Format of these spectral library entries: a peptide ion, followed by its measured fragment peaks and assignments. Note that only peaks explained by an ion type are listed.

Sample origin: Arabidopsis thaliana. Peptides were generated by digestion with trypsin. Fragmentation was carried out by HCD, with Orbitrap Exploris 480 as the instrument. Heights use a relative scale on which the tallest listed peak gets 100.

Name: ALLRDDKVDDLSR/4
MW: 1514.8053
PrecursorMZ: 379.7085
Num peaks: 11
157.131 58 a2
175.116 22 y1
185.126 10 b2
262.149 32 y2
375.229 38 y3
444.560 18 y11 3+
444.898 18 y11 3+ isotope
490.256 34 y4
500.239 20 int. LRDD
605.278 100 y5
704.351 22 y6
Probability correct: 0.99

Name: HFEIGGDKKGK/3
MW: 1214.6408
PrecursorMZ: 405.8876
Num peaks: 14
120.079 29 immonium F
129.100 100 y1-H2O
130.085 8 y1-NH3
147.111 19 y1
204.131 13 y2
222.151 10 y4-NH3 2+
257.136 42 a2
285.132 49 b2
332.223 14 y3
396.160 43 b3-H2O
399.877 10 p-H2O 3+
414.173 40 b3
527.259 35 b4
689.383 33 y7
Probability correct: 0.99

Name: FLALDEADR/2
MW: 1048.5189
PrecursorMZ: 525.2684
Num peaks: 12
120.079 100 immonium F
175.116 27 y1
185.127 7 int. LA
233.161 76 a2
261.155 42 b2
332.192 6 b3
361.179 6 y3
490.219 21 y4
605.243 27 y5
718.329 27 y6
789.358 88 y7
902.439 8 y8
Probability correct: 0.99

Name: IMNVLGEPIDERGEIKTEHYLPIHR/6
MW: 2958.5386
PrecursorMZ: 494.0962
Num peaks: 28
136.074 30 immonium Y
159.074 22 int. GE-CO
175.117 25 y1
187.069 21 int. GE
217.134 18 a2
245.128 15 b2
246.087 11 int. MN
261.657 16 y4 2+
312.174 13 y2
326.168 9 int. PID
345.153 7 int. MNV
359.170 46 b3
425.253 7 y3
430.241 16 a4
458.233 22 b4
468.258 11 y7 2+
505.282 6 y4-NH3
514.256 7 int. IDER
522.306 100 y4
583.302 5 y9 2+
626.658 6 y15 3+
635.393 22 y5
647.354 6 y10 2+
664.997 7 y16 3+
665.330 10 y16 3+ isotope
702.703 8 y17 3+
735.045 9 y18 3+
798.456 27 y6
Probability correct: 0.99